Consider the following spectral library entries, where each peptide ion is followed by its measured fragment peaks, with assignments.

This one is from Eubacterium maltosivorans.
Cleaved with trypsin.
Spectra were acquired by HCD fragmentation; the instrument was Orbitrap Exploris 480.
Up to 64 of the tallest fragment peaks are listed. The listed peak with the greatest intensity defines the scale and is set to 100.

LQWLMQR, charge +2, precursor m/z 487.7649
- pic 129.102 intensité 10
- pic 131.118 intensité 31
- pic 225.123 intensité 11 (b(2)-NH3)
- pic 242.150 intensité 15 (b(2))
- pic 273.749 intensité 8
- pic 366.850 intensité 8
- pic 396.517 intensité 7
- pic 422.221 intensité 10
- pic 428.230 intensité 8 (b(3))
- pic 434.213 intensité 15
- pic 547.301 intensité 25 (y(4))
- pic 733.383 intensité 100 (y(5))
- pic 844.406 intensité 16 (y(6)-NH3)
- pic 861.442 intensité 10 (y(6))
- pic 999.517 intensité 8
How sure: very strong

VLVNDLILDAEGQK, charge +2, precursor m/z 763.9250
- pic 129.102 intensité 24 (y(1)-H2O)
- pic 161.284 intensité 13
- pic 185.165 intensité 65 (a(2))
- pic 213.159 intensité 100 (b(2))
- pic 214.838 intensité 14
- pic 329.146 intensité 20 (int(VND))
- pic 332.193 intensité 28 (y(3))
- pic 397.210 intensité 15
- pic 442.229 intensité 24 (int(LVND))
- pic 443.702 intensité 15
- pic 512.194 intensité 14
- pic 532.274 intensité 19 (y(5))
- pic 647.299 intensité 35 (y(6))
- pic 760.384 intensité 80 (y(7))
- pic 873.467 intensité 65 (y(8))
- pic 986.548 intensité 47 (y(9))
- pic 1101.560 intensité 26 (y(10))
- pic 1215.611 intensité 89 (y(11))
- pic 1314.680 intensité 54 (y(12))
How sure: very strong

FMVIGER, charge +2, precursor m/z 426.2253
- pic 120.081 intensité 40 (immonium F)
- pic 133.679 intensité 10
- pic 168.795 intensité 12
- pic 203.117 intensité 68
- pic 251.122 intensité 51 (a(2))
- pic 279.116 intensité 26 (b(2))
- pic 361.180 intensité 19 (y(3))
- pic 372.959 intensité 11
- pic 474.266 intensité 48 (y(4))
- pic 573.336 intensité 100 (y(5))
- pic 704.378 intensité 29 (y(6))
- pic 827.888 intensité 13
How sure: very strong

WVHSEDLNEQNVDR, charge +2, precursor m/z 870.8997
- pic 110.071 intensité 28 (immonium H)
- pic 133.234 intensité 8
- pic 175.119 intensité 11 (y(1))
- pic 180.130 intensité 8
- pic 258.160 intensité 10 (a(2))
- pic 309.692 intensité 8
- pic 348.224 intensité 7
- pic 366.434 intensité 8
- pic 423.214 intensité 29 (b(3))
- pic 438.662 intensité 8
- pic 631.313 intensité 8 (y(5))
- pic 637.557 intensité 9
- pic 719.317 intensité 24 (y(12)-H2O(2+))
- pic 728.326 intensité 100 (y(12)(2+))
- pic 861.914 intensité 11
- pic 862.389 intensité 22 (precursor-NH3(2+))
- pic 874.401 intensité 14 (y(7))
- pic 879.360 intensité 10
- pic 1102.512 intensité 11 (y(9))
- pic 1231.551 intensité 22 (y(10))
- pic 1318.585 intensité 69 (y(11))
- pic 1455.646 intensité 19 (y(12))
How sure: very strong